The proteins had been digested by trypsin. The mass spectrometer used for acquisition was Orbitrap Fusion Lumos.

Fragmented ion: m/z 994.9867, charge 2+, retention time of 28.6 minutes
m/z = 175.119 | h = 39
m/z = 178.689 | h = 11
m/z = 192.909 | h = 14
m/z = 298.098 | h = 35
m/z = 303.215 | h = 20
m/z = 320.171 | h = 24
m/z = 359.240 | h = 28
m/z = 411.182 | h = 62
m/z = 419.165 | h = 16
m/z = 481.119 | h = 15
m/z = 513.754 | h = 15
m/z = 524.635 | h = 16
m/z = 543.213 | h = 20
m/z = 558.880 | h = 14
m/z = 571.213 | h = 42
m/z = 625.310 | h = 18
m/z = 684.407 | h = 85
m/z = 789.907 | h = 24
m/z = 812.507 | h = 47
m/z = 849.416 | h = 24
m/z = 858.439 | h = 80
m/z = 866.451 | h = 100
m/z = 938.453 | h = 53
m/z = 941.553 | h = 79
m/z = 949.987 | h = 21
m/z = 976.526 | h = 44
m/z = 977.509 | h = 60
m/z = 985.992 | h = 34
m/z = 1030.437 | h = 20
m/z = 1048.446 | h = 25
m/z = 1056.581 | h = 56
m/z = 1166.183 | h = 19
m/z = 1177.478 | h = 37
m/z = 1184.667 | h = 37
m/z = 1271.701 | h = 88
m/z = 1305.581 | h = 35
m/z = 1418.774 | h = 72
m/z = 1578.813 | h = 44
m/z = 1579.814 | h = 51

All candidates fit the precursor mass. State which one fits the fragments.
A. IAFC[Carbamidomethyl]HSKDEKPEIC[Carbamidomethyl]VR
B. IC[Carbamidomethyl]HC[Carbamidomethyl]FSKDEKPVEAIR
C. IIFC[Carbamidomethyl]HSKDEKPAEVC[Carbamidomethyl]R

Choice B, IC[Carbamidomethyl]HC[Carbamidomethyl]FSKDEKPVEAIR. In terms of matched b and y ions, the counts are 2 for A, 18 for B and 2 for C.

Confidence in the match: 99%
Ion assignments:
y1 175.119
y3 359.240
y6 684.407
y7 812.507
y8 941.553
y9 1056.581
y10 1184.667
y11 1271.701
y12 1418.774
y13 1578.813
y13++ 789.907
y14++ 858.439
y15++ 938.453
b3 411.182
b4 571.213
b8 1048.446
b9 1177.478
b10 1305.581
y14-H2O++ 849.416
b8-H2O 1030.437
p-H2O++ 985.992
internal-C[Carbamidomethyl]H 298.098
y13 iso1 1579.814